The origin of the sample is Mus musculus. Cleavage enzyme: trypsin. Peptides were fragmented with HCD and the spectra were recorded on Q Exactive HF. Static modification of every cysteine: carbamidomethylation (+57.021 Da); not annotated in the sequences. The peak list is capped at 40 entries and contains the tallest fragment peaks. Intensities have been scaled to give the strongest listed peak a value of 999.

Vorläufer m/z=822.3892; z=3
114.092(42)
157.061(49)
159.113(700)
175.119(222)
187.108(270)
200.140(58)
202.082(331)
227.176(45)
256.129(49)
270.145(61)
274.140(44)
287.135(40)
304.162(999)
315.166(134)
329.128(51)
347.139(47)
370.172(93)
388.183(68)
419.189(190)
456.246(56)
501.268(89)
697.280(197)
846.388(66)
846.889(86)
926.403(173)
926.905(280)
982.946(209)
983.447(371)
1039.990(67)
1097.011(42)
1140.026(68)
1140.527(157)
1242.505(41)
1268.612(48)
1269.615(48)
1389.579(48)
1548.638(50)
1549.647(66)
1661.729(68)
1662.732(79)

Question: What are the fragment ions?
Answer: 175.119 = y1 +R | 304.162 = y2 +E | 419.189 = y3 +D | 697.280 = y5 +YD | 846.388 = y14++ | 926.403 = y15++ +C | 982.946 = y16++ +I | 1140.026 = y19++ +SNI | 187.108 = b2 +SV | 274.140 = b3 +S | 388.183 = b4 +N | 501.268 = b5 +I | 287.135 = y2-NH3 | 1242.505 = y10-NH3 | 1389.579 = y11-NH3 | 256.129 = b3-H2O | 370.172 = b4-H2O | 159.113 = a2 | 202.082 = SN internal | 227.176 = II internal | 315.166 = SNI internal | 329.128 = CSV-H2O internal | 347.139 = CSV internal | 846.889 = y14++ iso1 | 926.905 = y15++ iso1 | 983.447 = y16++ iso1 | 1140.527 = y19++ iso1

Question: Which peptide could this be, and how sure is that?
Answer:
* SVSNIICSVVFGSRFDYDDER (secure, 99%)

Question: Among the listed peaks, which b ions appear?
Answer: b2, b3, b4 and b5.

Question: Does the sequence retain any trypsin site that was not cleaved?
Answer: 1: after R14.